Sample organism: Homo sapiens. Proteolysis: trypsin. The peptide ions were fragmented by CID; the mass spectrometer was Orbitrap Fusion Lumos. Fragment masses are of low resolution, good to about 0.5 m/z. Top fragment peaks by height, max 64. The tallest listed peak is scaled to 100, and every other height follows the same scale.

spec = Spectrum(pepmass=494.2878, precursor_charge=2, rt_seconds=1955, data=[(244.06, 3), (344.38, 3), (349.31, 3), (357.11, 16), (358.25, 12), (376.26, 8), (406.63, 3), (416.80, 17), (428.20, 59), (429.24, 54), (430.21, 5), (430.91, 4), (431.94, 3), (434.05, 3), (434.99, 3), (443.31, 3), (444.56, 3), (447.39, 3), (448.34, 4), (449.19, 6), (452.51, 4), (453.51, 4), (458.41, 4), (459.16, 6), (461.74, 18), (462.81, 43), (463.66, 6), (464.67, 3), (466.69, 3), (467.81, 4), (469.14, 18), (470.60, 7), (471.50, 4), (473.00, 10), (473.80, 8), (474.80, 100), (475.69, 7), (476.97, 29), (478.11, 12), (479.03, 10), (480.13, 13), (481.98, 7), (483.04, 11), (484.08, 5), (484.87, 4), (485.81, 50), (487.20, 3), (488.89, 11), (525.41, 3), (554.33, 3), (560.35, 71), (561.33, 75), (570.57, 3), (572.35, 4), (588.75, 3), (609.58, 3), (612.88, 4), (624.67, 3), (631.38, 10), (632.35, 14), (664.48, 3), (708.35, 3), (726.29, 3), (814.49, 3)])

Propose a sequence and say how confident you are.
{"[+42.0106]-SGGLAPSK[+229.1629]": 0.99}

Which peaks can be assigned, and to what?
y3 560.35, b5 428.20, b4 357.11, y4 631.38, y1 376.26, b3 244.06

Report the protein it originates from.
Zinc finger CCHC-type and RNA-binding motif-containing protein 1 (ZCRB1, Q8TBF4), residues 2 to 9.

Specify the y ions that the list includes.
y1, y3 and y4.

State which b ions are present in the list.
b3, b4 and b5.

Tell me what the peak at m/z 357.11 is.
Assignment for m/z 357.11: b4, i.e. the first 4 residues (SGGL), charge 1+.